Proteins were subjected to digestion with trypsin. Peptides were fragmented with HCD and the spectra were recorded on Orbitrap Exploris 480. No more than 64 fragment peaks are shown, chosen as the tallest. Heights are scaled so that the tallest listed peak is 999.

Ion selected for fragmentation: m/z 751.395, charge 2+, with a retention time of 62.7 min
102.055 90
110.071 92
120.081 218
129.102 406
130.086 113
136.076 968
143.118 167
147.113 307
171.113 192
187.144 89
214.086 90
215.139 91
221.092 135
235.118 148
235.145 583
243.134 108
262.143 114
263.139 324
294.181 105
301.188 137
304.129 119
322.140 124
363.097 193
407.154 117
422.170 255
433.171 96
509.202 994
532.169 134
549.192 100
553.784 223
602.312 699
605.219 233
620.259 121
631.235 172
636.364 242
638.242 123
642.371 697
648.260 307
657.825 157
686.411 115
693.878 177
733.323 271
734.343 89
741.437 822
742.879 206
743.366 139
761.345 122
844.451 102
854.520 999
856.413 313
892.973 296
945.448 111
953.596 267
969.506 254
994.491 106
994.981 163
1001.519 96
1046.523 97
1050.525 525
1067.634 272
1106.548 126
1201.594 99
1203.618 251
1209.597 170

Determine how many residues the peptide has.
Its length is 14 residues.

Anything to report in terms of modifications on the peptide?
Yes, it is modified: deamidation on N2.

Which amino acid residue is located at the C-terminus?
Residue: lysine (K).

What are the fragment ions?
120.081,imm(F)
129.102,y1-18
130.086,y1-17
147.113,y1
301.188,y3
532.169,b5-17
549.192,b5
631.235,b6-17
636.364,y12^2+
642.371,y6
648.260,b6
693.878,y13^2+
741.437,y7
742.879,prec-17^2+
761.345,b7
854.520,y8
953.596,y9
1067.634,y10
1201.594,b11

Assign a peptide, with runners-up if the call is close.
1. DN(deam)GFNVIVGQRPGK: 99%